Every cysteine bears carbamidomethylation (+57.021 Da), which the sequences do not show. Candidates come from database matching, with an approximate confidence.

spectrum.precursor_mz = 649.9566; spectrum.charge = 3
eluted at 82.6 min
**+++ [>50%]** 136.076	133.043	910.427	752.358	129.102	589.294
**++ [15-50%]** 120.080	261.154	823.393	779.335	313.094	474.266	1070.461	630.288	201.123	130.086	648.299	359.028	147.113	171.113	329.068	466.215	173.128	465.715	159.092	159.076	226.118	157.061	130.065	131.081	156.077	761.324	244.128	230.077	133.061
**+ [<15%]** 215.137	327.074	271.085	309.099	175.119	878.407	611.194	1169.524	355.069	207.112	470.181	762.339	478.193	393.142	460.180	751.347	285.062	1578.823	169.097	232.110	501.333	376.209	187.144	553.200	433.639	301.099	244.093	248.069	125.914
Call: IGEGAYGMVCSAYDNVNK (99%)
Modifications: only the fixed ones
Error: -1.2 ppm
Bond coverage: 11 of 17
Taxon: Homo sapiens
Order not fixed by the main ion series: I1-G2, E3-G7, N15-V16
Assignments:
  129.102 y1-H2O
  130.086 y1-NH3
  131.081 y2^2
  133.043 imm C(cam)
  136.076 imm Y
  147.113 y1
  159.076 int(SA)
  171.113 b2
  230.077 int(DN)
  244.093 int(GEG)
  244.128 y2-NH3
  248.069 int(CS)
  261.154 y2
  393.142 int(YDN)
  474.266 y4
  589.294 y5
  630.288 b7-H2O
  648.299 b7
  751.347 a8
  752.358 y6
  761.324 b8-H2O
  779.335 b8
  823.393 y7
  878.407 b9
  910.427 y8
  1070.461 y9
  1169.524 y10

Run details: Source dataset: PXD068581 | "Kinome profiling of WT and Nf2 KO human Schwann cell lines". This sample is of Homo sapiens origin. Sample conditions: strain: hTERT ipn02.3 2lambda Schwann cell line; material: cultured Schwann cells; genotype: NF2 knockout; clone: NF2 knockout clone 3; medium: DMEM with 10% fetal bovine serum; extract: multiplexed kinase inhibitor bead (MIB) enrichment. Proteins were proteolysed with trypsin. The instrument in this experiment was Q Exactive HF; ions were fragmented by HCD.